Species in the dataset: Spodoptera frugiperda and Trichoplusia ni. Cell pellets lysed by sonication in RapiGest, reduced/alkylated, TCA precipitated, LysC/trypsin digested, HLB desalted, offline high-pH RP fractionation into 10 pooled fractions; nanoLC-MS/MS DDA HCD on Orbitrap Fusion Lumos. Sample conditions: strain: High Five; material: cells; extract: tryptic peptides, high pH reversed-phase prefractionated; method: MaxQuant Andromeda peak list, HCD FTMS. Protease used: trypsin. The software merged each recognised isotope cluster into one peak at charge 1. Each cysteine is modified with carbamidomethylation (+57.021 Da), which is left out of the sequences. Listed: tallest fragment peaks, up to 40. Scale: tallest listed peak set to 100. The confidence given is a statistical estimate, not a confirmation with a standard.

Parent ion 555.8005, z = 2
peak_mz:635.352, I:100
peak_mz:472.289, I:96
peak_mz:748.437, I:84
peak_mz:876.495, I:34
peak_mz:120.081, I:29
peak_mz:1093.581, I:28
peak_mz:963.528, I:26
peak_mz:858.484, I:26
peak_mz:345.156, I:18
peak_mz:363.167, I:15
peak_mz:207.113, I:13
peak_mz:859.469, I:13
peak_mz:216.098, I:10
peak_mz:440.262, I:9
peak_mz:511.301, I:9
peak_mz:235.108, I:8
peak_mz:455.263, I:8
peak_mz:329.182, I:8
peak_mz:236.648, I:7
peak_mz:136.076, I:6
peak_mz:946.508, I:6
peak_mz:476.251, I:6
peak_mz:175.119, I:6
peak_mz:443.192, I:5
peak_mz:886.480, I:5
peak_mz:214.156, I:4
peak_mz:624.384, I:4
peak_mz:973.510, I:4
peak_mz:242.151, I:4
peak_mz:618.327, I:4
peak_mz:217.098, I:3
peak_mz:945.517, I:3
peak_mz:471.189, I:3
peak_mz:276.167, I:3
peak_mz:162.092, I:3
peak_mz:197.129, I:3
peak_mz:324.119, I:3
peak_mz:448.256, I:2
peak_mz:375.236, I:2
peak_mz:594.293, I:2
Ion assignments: {"120.081": "Imm-F", "136.076": "Imm-Y", "175.119": "y1", "197.129": "internal PV", "207.113": "a2", "214.156": "internal QL-CO", "216.098": "internal SQ", "217.098": "b2-H2O", "235.108": "b2", "236.648": "y4++", "242.151": "internal QL", "276.167": "y2", "329.182": "internal SQL", "345.156": "b3-H2O", "363.167": "b3", "375.236": "y3", "448.256": "a4", "455.263": "y4-NH3", "472.289": "y4", "476.251": "b4", "618.327": "y5-NH3", "635.352": "y5", "748.437": "y6", "858.484": "y7-H2O", "859.469": "y7-NH3", "876.495": "y7", "945.517": "y8-H2O", "946.508": "y8-NH3", "963.528": "y8"}
Top candidate: FSQLYPVTR
ID confidence: near certain
Alternative assignments: nothing close
PTMs: none
Elemental formula: C52H79N13O14
Monoisotopic mass: 1109.5869 Da
Cleavages seen: 8 of 8
Precursor neutral mass: 1109.586 Da
Residues the ladder does not order: none